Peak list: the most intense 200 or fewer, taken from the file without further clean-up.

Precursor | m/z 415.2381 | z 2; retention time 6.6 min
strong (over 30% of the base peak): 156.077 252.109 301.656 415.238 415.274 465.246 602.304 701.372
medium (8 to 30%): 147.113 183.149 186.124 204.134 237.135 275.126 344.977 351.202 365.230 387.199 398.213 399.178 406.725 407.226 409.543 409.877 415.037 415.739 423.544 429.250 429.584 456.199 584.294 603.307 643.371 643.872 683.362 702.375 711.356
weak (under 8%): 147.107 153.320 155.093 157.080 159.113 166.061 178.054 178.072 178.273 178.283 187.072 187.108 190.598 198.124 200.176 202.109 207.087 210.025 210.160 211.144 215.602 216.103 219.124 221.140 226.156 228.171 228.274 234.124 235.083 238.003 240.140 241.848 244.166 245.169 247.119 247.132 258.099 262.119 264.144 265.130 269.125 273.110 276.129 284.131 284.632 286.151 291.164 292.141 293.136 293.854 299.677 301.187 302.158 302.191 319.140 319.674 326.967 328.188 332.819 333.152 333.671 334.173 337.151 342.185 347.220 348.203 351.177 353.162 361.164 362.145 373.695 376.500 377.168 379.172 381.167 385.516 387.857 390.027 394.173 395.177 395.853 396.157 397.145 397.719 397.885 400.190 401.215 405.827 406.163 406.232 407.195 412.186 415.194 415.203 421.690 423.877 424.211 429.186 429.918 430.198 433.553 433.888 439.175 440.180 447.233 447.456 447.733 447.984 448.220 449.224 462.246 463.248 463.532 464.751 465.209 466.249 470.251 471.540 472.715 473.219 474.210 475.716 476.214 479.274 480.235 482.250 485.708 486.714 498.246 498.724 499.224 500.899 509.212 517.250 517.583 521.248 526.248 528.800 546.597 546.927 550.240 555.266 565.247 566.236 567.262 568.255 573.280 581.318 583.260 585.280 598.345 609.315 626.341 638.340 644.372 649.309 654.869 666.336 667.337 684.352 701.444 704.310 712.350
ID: KVHNFGK [99%]
Mods: none
Molecular formula: C38H60N12O9
Theoretical neutral mass: 828.4606 Da
Mass error: +1.2 ppm
Backbone bonds with an ion: 6 of 6
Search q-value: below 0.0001
Neutral mass: 828.462 Da
Order not shown by the fragments: none
Annotation: 147.113 y1; 186.124 y2-H2O; 187.108 y2-NH3; 200.176 a2; 204.134 y2; 210.160 b2-H2O; 211.144 b2-NH3; 228.171 b2; 234.124 int. NF-CO; 237.135 int. VH; 240.140 b4++; 252.109 int. HN; 262.119 int. NF; 301.656 y5++; 302.158 y5++ M+1; 319.140 int. NFG; 333.671 b6-NH3++; 342.185 b6++; 347.220 b3-H2O; 348.203 b3-NH3; 351.177 int. VHN; 351.202 y3; 365.230 b3; 399.178 int. HNF; 406.232 p-H2O++; 406.725 p-NH3++; 407.226 p-NH3++ M+1; 415.238 p++; 415.739 p++ M+1; 447.233 y4-H2O; 448.220 y4-NH3; 449.224 y4-NH3 M+1; 456.199 int. HNFG; 462.246 b4-NH3; 463.248 b4-NH3 M+1; 465.246 y4; 466.249 y4 M+1; 479.274 b4; 498.246 int. VHNF; 585.280 y5-NH3; 598.345 a5; 602.304 y5; 603.307 y5 M+1; 609.315 b5-NH3; 626.341 b5; 666.336 b6-NH3; 667.337 b6-NH3 M+1; 683.362 b6; 684.352 y6-NH3; 701.372 y6; 702.375 y6 M+1

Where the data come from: The study's record names Homo sapiens and Mus musculus. Sample details: genotype: JMJD5 wild type. Peptides were generated by digestion with trypsin. The fragmentation method was HCD, and the measurements were made on Orbitrap Fusion Lumos.